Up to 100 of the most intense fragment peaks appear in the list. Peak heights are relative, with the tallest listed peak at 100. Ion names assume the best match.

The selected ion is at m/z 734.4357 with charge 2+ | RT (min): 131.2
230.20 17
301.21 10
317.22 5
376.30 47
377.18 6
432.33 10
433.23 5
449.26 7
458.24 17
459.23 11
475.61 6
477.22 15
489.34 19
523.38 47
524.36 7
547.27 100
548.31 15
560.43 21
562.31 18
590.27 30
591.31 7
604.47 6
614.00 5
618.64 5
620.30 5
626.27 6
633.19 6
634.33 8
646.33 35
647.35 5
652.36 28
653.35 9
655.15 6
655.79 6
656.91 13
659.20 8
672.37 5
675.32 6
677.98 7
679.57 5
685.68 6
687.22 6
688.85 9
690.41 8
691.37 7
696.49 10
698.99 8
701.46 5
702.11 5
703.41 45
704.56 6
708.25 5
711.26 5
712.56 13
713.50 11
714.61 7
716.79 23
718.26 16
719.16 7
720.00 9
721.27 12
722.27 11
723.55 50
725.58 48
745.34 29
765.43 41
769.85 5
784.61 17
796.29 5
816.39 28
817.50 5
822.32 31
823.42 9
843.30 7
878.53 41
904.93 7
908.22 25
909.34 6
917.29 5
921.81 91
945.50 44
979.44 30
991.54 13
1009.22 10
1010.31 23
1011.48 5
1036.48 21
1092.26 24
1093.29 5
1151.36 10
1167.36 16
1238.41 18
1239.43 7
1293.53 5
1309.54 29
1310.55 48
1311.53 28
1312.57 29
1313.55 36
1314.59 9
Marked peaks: 317.22 is b1; 376.30 is y1; 377.18 is y1 isotope; 449.26 is a2; 477.22 is b2; 523.38 is y2; 524.36 is y2 isotope; 562.31 is a3; 590.27 is b3; 591.31 is b3 isotope; 634.33 is y3-H2O; 652.36 is y3; 653.35 is y3 isotope; 703.41 is b4; 704.56 is b4 isotope; 725.58 is precursor-H2O++; 765.43 is y4; 816.39 is b5; 817.50 is b5 isotope; 878.53 is y5; 945.50 is b6; 991.54 is y6
Matches:
1) [+229.1629]-SC[+57.0215]IILEFK[+229.1629], probability 99%
Modifications: a TMT 6/10/11-plex tag on the N-terminus, carbamidomethylation on C2 and a TMT 6/10/11-plex tag on K8
Source protein: Cleavage and polyadenylation specificity factor subunit 3 (CPSF3, Q9UKF6)
Protein positions: 26-33
Neutral mass: 1466.857 Da

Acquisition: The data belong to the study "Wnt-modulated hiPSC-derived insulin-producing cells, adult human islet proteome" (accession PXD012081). Material from Homo sapiens was analysed. Sample conditions: run type: fraction series; material: hiPSC-derived pancreatic endocrine cells and adult pancreatic islets (mixed in TMT pool); extract: basic pH reversed-phase peptide fraction. The enzyme used for digestion was trypsin. Data were collected with CID fragmentation on Orbitrap Fusion. Expect fragment mass errors of up to 0.5 m/z.